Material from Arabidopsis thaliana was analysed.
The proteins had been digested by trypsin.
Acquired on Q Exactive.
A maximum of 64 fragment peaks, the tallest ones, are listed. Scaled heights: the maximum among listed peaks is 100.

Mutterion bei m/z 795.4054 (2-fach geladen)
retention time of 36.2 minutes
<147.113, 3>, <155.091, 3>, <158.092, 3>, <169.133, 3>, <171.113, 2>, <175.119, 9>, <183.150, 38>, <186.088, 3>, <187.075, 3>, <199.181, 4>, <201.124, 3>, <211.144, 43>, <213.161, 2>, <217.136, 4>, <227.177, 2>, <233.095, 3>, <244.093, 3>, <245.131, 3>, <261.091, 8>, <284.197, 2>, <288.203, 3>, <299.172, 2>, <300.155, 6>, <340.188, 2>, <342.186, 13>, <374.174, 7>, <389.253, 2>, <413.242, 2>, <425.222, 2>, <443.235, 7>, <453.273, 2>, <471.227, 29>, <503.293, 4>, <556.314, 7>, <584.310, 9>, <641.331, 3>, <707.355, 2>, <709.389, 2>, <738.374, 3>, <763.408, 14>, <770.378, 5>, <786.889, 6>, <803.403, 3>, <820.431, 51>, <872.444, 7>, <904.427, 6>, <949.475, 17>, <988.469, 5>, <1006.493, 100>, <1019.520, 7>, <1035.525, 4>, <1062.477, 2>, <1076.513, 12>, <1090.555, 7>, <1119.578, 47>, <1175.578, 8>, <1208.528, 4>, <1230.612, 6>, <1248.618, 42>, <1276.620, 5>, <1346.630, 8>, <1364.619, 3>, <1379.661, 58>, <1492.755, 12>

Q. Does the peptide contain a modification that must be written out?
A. No, there is none to report.

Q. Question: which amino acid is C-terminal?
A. That is arginine (R).

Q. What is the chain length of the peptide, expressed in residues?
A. Number of residues: 14.

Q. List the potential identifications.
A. PLMELGEGPYNTLR
Conf.: very high, 99%

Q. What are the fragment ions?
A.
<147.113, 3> n/a, <155.091, 3> n/a, <158.092, 3> y1-NH3, <169.133, 3> n/a, <171.113, 2> internal LG, <175.119, 9> y1, <183.150, 38> a2, <186.088, 3> n/a, <187.075, 3> n/a, <199.181, 4> n/a, <201.124, 3> n/a, <211.144, 43> b2, <213.161, 2> n/a, <217.136, 4> internal LM-CO, <227.177, 2> n/a, <233.095, 3> internal ME-CO, <244.093, 3> internal GEG, <245.131, 3> internal LM, <261.091, 8> internal ME, <284.197, 2> n/a, <288.203, 3> y2, <299.172, 2> n/a, <300.155, 6> internal ELG, <340.188, 2> n/a, <342.186, 13> b3, <374.174, 7> internal LME, <389.253, 2> y3, <413.242, 2> n/a, <425.222, 2> n/a, <443.235, 7> a4, <453.273, 2> n/a, <471.227, 29> b4, <503.293, 4> y4, <556.314, 7> a5, <584.310, 9> b5, <641.331, 3> b6, <707.355, 2> n/a, <709.389, 2> n/a, <738.374, 3> n/a, <763.408, 14> y6, <770.378, 5> b7, <786.889, 6> precursor-NH3^2, <803.403, 3> y7-NH3, <820.431, 51> y7, <872.444, 7> n/a, <904.427, 6> n/a, <949.475, 17> y8, <988.469, 5> n/a, <1006.493, 100> y9, <1019.520, 7> n/a, <1035.525, 4> n/a, <1062.477, 2> n/a, <1076.513, 12> n/a, <1090.555, 7> n/a, <1119.578, 47> y10, <1175.578, 8> n/a, <1208.528, 4> n/a, <1230.612, 6> y11-H2O, <1248.618, 42> y11, <1276.620, 5> n/a, <1346.630, 8> n/a, <1364.619, 3> n/a, <1379.661, 58> y12, <1492.755, 12> y13

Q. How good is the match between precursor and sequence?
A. The calculated value is m/z 795.4032, and the resulting error is +2.7 ppm.

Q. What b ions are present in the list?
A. b2, b3, b4, b5, b6 and b7.